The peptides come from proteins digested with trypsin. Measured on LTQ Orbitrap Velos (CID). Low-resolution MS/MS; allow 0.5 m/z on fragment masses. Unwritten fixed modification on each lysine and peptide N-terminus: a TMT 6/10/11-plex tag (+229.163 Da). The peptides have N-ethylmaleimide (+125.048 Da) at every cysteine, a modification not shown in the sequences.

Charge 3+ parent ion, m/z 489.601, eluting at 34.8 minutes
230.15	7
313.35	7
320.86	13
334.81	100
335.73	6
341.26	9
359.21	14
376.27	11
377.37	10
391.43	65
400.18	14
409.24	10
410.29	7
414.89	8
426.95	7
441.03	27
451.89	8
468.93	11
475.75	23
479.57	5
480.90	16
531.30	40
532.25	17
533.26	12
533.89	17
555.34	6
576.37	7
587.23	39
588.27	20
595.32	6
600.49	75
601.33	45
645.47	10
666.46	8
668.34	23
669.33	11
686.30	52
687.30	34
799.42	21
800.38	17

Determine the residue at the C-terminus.
Arginine [R].

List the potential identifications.
VAMHLVCPSR, 99%

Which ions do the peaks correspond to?
334.81: b4++, 341.26: y3-H2O+, 359.21: y3+, 391.43: b5++, 400.18: b2+ or y6++, 441.03: b6++, 468.93: y7++, 531.30: b3+, 532.25: b3+ M+1, 587.23: y4+, 588.27: y4+ M+1, 668.34: b4+, 669.33: b4+ M+1, 686.30: y5+, 799.42: y6+

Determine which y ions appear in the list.
y3, y4, y5, y6 and y7.

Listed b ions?
b3, b4, b5 and b6.